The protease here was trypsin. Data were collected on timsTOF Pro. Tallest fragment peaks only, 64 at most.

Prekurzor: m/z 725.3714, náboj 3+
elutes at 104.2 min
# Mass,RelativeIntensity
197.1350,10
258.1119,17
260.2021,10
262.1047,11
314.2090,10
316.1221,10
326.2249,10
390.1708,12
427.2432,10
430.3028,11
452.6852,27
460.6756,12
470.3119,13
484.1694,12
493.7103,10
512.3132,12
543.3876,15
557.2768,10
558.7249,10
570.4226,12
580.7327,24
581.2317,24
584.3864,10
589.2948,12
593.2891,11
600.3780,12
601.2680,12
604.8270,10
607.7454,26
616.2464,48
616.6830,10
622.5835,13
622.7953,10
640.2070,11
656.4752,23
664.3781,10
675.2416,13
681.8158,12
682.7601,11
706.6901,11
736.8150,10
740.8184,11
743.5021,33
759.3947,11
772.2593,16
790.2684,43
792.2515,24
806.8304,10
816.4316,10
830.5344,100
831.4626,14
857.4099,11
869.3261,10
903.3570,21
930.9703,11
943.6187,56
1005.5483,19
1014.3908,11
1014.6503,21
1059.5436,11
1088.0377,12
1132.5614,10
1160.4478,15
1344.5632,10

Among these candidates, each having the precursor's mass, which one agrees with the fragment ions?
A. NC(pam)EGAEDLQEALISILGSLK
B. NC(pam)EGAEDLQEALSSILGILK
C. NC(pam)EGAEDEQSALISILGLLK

Candidate B. Matches (b and y ions) = 8 for A, 12 for B and 6 for C.

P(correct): 99%
Matched peaks: 430.3028 (y4), 543.3876 (y5), 656.4752 (y6), 743.5021 (y7), 830.5344 (y8), 943.6187 (y9), 1014.6503 (y10), 675.2416 (b6), 790.2684 (b7), 903.3570 (b8), 1160.4478 (b10), 1344.5632 (b12), 772.2593 (b7-H2O), 1014.3908 (b9-NH3), 314.2090 (internal SIL)